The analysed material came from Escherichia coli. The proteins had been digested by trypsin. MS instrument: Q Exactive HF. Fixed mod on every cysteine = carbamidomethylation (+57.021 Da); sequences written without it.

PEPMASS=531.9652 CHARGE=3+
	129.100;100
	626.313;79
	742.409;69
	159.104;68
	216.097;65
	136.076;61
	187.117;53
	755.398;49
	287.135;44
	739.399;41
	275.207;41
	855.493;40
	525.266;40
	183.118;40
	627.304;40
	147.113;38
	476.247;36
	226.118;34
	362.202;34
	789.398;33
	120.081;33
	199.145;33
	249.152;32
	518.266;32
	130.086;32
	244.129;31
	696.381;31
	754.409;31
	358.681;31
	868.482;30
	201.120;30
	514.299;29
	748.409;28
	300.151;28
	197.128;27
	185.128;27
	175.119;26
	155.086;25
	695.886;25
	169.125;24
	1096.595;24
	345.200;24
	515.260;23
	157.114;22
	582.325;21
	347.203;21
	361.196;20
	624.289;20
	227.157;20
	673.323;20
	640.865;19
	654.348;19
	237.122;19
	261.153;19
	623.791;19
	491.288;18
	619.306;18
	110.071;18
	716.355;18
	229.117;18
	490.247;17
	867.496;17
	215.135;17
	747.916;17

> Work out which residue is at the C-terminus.
It is lysine (K).

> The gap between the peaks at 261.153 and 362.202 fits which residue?
Observed 101.049, residue mass 101.048, matched to threonine (T).

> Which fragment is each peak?
147.11 = y1+ | 261.15 = y2+ | 362.20 = y3+ | 525.27 = y4+ | 626.31 = y5+ | 739.40 = y6+ | 514.30 = b5+ | 742.41 = b7+ | 855.49 = b8+ | 130.09 = y1-NH3+ | 244.13 = y2-NH3+ | 361.20 = y6-H2O++ | 287.14 = SQA internal | 491.29 = ILTY internal | 136.08 = Y immonium

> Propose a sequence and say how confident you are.
KVSQALDILTYTNK (0.99)

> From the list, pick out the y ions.
y1, y2, y3, y4, y5 and y6.